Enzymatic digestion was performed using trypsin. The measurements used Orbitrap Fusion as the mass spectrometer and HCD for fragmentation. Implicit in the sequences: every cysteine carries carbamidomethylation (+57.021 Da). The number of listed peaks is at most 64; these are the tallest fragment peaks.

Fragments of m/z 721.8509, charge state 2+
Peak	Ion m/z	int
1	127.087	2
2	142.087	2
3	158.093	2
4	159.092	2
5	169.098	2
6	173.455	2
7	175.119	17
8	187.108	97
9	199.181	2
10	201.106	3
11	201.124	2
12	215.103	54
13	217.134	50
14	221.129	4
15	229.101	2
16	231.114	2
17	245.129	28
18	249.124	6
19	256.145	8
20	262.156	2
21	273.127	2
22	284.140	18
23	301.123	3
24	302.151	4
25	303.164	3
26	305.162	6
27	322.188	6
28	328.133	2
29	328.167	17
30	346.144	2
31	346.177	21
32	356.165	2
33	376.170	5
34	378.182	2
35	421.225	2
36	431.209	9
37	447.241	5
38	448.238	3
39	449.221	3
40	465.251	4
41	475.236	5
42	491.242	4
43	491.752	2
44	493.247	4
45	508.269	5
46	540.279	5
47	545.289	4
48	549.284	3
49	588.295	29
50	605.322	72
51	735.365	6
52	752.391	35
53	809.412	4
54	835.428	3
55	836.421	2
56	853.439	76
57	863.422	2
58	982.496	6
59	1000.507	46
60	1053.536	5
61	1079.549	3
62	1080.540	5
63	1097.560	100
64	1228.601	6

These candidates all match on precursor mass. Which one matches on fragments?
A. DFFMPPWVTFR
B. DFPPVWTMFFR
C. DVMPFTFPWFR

Answer C: DVMPFTFPWFR. Per candidate, the matched b and y ions number 2 for A, 2 for B and 12 for C.

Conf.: 0.99
Fragment matches: 158.093 [y1-NH3] | 159.092 [Imm-W] | 175.119 [y1] | 187.108 [a2] | 201.106 [MP-CO internal] | 215.103 [b2] | 217.134 [PF-CO internal] | 221.129 [FT-CO internal] | 229.101 [MP internal] | 231.114 [FT-H2O internal] | 245.129 [PF internal] | 249.124 [FT internal] | 256.145 [PW-CO internal] | 284.140 [PW internal] | 305.162 [y2-NH3] | 322.188 [y2] | 328.133 [b3-H2O] | 328.167 [PFT-H2O internal] | 346.144 [b3] | 346.177 [PFT internal] | 376.170 [MPF internal] | 431.209 [FPW internal] | 475.236 [VMPF internal] | 491.242 [y3-NH3] | 491.752 [y7-H2O++] | 493.247 [PFTF internal] | 508.269 [y3] | 540.279 [y8-H2O++] | 549.284 [y8++] | 588.295 [y4-NH3] | 605.322 [y4] | 735.365 [y5-NH3] | 752.391 [y5] | 835.428 [y6-H2O] | 853.439 [y6] | 982.496 [y7-H2O] | 1000.507 [y7] | 1079.549 [y8-H2O] | 1080.540 [y8-NH3] | 1097.560 [y8] | 1228.601 [y9]